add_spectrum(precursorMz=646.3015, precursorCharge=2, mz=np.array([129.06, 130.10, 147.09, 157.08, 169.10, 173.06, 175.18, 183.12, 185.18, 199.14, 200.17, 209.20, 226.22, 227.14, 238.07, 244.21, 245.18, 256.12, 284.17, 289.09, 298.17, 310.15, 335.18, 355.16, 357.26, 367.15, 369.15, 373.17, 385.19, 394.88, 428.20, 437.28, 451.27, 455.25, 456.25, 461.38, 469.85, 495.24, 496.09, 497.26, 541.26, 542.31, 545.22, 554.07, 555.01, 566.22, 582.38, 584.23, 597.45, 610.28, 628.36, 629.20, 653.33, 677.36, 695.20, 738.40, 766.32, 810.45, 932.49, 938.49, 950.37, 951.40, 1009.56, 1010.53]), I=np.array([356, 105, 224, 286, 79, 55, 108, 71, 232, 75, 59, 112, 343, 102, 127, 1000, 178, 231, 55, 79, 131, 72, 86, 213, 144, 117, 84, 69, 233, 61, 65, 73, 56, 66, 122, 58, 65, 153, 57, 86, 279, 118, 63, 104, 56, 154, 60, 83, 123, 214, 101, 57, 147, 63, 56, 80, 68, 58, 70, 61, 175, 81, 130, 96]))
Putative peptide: SPAEAKS(+79.97)PAEPK - near certain
PTMs: phosphorylation on S7
Elemental formula: C52H87N14O22P
Precursor error: +2.1 ppm
Bonds covered: 9 of 11
Source protein: Neurofilament heavy polypeptide (Nefh, P19246)
Position in protein: 571-582
Protein's organism: Mus musculus
Order not shown by the fragments: S1-P2, P8-A9
Assignments: 244.21 (y2) | 129.06 (y1-H2O) | 226.22 (y2-H2O) | 157.08 (a2) | 541.26 (y5) | 385.19 (b4) | 185.18 (b2) | 256.12 (b3) | 147.09 (y1) | 610.28 (y6-H3PO4) | 950.37 (b10-H3PO4) | 566.22 (b6-H2O) | 653.33 (b7-H3PO4) | 357.26 (a4) | 1009.56 (y10-H3PO4) | 238.07 (b3-H2O) | 597.45 (precursor-H3PO4 2+) | 456.25 (b5) | 542.31 (y5 isotope) | 367.15 (b4-H2O) | 1010.53 (y10-H3PO4 isotope) | 584.23 (b6) | 951.40 (b10-H3PO4 isotope) | 738.40 (y7-H3PO4) | 373.17 (y3) | 428.20 (a5) | 469.85 (y9-H3PO4 2+) | 938.49 (y9-H3PO4)

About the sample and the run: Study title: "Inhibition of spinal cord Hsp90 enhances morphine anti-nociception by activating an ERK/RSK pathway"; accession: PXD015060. Material from Mus musculus was analysed. Experimental condition: material: spinal cord lysate; extract: SDS-PAGE gel slice, in-gel trypsin digest. Acquisition was done on Orbitrap Fusion Lumos. Fragment m/z values are accurate only to about 0.5.